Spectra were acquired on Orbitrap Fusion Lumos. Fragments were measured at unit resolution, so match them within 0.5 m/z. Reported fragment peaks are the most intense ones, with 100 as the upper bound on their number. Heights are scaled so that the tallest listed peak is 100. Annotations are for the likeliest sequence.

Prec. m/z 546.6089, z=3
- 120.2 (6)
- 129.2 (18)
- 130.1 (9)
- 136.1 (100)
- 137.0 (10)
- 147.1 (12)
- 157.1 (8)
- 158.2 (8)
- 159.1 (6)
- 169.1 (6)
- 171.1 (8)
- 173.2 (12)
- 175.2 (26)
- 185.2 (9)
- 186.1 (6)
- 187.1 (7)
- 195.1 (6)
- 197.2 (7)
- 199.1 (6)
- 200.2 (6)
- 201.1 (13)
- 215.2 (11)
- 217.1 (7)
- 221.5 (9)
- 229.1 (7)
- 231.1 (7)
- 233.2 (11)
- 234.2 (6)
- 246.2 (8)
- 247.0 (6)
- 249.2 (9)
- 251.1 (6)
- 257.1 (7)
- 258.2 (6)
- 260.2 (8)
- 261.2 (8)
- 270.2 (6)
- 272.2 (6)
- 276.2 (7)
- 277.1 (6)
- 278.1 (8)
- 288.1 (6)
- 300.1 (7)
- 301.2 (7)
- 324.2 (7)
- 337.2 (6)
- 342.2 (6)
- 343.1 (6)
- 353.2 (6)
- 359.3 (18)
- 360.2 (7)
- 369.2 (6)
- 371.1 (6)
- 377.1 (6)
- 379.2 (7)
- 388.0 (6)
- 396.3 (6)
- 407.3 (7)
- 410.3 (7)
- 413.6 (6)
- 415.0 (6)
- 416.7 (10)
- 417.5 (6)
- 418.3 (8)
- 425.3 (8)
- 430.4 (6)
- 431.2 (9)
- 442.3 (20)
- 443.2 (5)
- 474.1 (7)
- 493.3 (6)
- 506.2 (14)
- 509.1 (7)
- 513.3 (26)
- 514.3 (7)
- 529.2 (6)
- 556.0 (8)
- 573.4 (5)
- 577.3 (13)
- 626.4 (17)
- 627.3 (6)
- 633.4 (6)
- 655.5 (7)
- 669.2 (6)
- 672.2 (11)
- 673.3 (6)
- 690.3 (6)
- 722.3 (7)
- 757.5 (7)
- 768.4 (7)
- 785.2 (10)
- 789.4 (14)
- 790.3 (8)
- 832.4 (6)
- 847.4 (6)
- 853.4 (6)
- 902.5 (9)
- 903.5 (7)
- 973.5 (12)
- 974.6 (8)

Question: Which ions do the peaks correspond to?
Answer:
Imm-Y 136.1
y1 175.2
y3 359.3
y4 506.2
y5 577.3
b6 672.2
b7 785.2
y2 246.2
y1-H2O 157.1
b2 278.1
a3 379.2
y2-NH3 229.1
y6 690.3
b6 13C 673.3
y7 853.4

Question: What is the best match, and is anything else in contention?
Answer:
* YNEGHALYLAM[+15.9949]LAR: 99%

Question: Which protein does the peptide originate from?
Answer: Ras-specific guanine nucleotide-releasing factor 2 (Rasgrf2, P70392), residues 7 to 20.